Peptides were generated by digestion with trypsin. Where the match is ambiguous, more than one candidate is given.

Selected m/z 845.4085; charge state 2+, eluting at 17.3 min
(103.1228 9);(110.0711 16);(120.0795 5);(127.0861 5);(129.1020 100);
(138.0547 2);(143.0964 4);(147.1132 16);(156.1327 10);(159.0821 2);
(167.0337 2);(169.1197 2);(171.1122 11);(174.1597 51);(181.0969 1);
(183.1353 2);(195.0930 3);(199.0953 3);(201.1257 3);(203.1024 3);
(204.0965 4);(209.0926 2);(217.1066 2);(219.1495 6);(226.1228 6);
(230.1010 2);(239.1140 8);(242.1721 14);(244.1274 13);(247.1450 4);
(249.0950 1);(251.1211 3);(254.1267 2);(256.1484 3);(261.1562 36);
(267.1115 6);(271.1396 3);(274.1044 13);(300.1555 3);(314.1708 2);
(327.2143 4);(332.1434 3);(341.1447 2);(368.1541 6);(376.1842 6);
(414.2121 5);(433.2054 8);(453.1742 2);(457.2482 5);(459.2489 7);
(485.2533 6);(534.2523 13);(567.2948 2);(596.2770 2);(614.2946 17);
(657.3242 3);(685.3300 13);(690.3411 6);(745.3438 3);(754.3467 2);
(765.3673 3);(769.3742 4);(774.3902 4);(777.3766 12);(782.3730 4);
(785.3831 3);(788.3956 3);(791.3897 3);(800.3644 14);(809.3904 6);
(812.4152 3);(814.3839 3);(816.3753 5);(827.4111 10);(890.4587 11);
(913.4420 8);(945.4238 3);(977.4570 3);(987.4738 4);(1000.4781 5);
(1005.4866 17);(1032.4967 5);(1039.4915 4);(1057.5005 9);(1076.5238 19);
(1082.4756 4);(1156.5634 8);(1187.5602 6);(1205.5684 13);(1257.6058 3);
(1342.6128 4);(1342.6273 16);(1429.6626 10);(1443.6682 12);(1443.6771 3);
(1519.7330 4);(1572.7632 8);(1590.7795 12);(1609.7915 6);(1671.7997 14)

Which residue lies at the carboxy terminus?
Lysine [K].

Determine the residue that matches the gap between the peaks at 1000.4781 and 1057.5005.
Gap 57.0224: glycine (G), residue mass 57.0215.

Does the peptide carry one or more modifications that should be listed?
No.

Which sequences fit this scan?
{"VFTHEADLSGVTGDNK": 0.99}

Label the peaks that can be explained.
147.1132 y1 +K, 261.1562 y2 +N, 376.1842 y3 +D, 433.2054 y4 +G, 534.2523 y5 +T, 690.3411 y7 +GV, 777.3766 y8 +S, 890.4587 y9 +L, 1005.4866 y10 +D, 1076.5238 y11 +A, 1205.5684 y12 +E, 1342.6273 y13 +H, 1443.6682 y14 +T, 247.1450 b2 +VF, 485.2533 b4 +TH, 614.2946 b5 +E, 685.3300 b6 +A, 800.3644 b7 +D, 913.4420 b8 +L, 1000.4781 b9 +S, 1057.5005 b10 +G, 1156.5634 b11 +V, 1257.6058 b12 +T, 1429.6626 b14 +GD, 129.1020 y1-H2O, 244.1274 y2-NH3, 987.4738 y10-H2O, 1187.5602 y12-H2O, 1039.4915 b10-H2O, 219.1495 a2, 201.1257 int. LS, 239.1140 int. TH, 267.1115 int. HE, 274.1044 int. TGD, 300.1555 int. ADL, 368.1541 int. THE, 453.1742 int. HEAD, 110.0711 imm H, 120.0795 imm F

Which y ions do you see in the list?
y1, y2, y3, y4, y5, y7, y8, y9, y10, y11, y12, y13 and y14.

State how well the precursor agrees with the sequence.
That is an error of +1.1 ppm, since the calculated m/z is 845.4076.

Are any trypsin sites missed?
None.

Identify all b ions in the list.
b2, b4, b5, b6, b7, b8, b9, b10, b11, b12 and b14.